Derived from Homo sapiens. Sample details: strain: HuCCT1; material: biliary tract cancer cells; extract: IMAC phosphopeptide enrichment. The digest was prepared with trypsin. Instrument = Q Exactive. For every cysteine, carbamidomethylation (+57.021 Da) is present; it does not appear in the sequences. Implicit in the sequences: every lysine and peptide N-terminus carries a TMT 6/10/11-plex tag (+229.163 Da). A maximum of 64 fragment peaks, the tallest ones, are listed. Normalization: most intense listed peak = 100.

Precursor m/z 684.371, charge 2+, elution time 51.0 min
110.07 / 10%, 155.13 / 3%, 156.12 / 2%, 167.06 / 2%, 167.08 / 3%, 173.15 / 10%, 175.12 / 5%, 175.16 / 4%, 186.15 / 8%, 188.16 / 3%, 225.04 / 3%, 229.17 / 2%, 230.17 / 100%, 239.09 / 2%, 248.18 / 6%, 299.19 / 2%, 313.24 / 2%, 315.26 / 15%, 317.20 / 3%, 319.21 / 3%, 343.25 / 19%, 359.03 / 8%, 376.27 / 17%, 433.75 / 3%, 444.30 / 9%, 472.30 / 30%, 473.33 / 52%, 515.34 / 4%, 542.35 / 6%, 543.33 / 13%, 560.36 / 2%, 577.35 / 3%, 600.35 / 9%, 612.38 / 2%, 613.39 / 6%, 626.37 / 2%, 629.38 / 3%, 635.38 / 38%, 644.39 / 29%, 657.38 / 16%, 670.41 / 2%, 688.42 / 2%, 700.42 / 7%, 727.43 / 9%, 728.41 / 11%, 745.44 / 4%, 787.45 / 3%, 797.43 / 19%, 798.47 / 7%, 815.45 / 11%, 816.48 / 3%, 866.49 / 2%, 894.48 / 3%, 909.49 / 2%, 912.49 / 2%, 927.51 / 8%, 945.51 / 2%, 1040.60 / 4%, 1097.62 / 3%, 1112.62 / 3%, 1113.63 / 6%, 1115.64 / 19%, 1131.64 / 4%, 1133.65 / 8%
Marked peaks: tag ion = 230.17, a1 = 315.26, b1 = 343.25, y1 = 376.27, a2 = 444.30, b2 = 472.30, y2 = 473.33, a3 = 515.34, y3-H3PO4 = 542.35, b3 = 543.33, b4 = 600.35, y4-H3PO4 = 613.39, a5 = 629.38, precursor-H3PO4^2 = 635.38, b5 = 657.38, y5-H3PO4 = 670.41, a6 = 700.42, y6-H3PO4 = 727.43, b6 = 728.41, b7-H3PO4 = 797.43, y7-H3PO4 = 798.47, b8-H3PO4 = 894.48, y8-H3PO4 = 927.51
First choice: LEAGGAS(+79.97)PK [99%]
PTMs: phosphorylation on S7 | Molecular formula: C51[13C]8H101N12[15N]2O20P | Theoretical neutral mass: 1366.7263 Da | Intensity explained: 67% | Bonds covered: 8 of 8 | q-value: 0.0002 | Organism: Homo sapiens | Order not fixed by the main ion series: none